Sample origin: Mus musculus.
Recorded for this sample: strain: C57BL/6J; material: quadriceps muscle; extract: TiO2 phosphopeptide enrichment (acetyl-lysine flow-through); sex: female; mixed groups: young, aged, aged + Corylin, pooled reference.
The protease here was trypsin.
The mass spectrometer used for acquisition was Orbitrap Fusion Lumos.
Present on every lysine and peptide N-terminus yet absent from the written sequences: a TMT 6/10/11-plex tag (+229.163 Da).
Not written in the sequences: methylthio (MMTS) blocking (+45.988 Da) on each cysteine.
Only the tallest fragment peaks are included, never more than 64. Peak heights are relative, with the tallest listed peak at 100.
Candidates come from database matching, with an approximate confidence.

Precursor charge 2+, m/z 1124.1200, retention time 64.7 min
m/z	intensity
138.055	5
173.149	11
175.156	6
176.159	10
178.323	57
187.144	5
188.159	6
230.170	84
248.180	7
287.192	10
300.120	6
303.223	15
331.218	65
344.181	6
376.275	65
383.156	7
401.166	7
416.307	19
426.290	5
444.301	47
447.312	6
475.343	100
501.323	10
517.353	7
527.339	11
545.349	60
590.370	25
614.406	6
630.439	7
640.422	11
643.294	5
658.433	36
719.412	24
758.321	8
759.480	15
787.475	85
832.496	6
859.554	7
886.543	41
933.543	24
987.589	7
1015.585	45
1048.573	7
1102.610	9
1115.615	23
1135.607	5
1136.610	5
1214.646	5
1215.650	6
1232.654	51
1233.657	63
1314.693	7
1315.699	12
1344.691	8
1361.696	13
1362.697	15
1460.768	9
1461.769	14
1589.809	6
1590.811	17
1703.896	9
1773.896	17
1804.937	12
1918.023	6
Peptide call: TITLEVEPSDTIEN(deam)VK
Conf.: near certain, 99%
Modifications: deamidation on N14
Molecular formula: C93[13C]8H169N19[15N]2O35
Error: -2.0 ppm
Intensity explained: 81%
Bond coverage: 15 of 15
Precursor neutral mass: 2246.225 Da
Order not shown by the fragments: none
Fragment assignments:
138.055	5	n/a
173.149	11	n/a
175.156	6	n/a
176.159	10	n/a
178.323	57	n/a
187.144	5	n/a
188.159	6	n/a
230.170	84	intact tag
248.180	7	n/a
287.192	10	n/a
300.120	6	int. PSD
303.223	15	a1
331.218	65	b1
344.181	6	int. TLE
376.275	65	y1
383.156	7	n/a
401.166	7	int. PSDT
416.307	19	a2
426.290	5	b2-H2O
444.301	47	b2
447.312	6	n/a
475.343	100	y2
501.323	10	n/a
517.353	7	a3
527.339	11	b3-H2O
545.349	60	b3
590.370	25	y3
614.406	6	n/a
630.439	7	a4
640.422	11	b4-H2O
643.294	5	int. PSDTIE
658.433	36	b4
719.412	24	y4
758.321	8	n/a
759.480	15	a5
787.475	85	b5
832.496	6	y5
859.554	7	n/a
886.543	41	b6
933.543	24	y6
987.589	7	a7
1015.585	45	b7
1048.573	7	y7
1102.610	9	n/a
1115.615	23	prec-NH3(2+)
1135.607	5	y8
1136.610	5	y8 iso1
1214.646	5	y9-H2O
1215.650	6	y9-H2O iso1
1232.654	51	y9
1233.657	63	y9 iso1
1314.693	7	b10
1315.699	12	n/a
1344.691	8	n/a
1361.696	13	y10
1362.697	15	y10 iso1
1460.768	9	y11
1461.769	14	y11 iso1
1589.809	6	y12
1590.811	17	n/a
1703.896	9	n/a
1773.896	17	n/a
1804.937	12	n/a
1918.023	6	n/a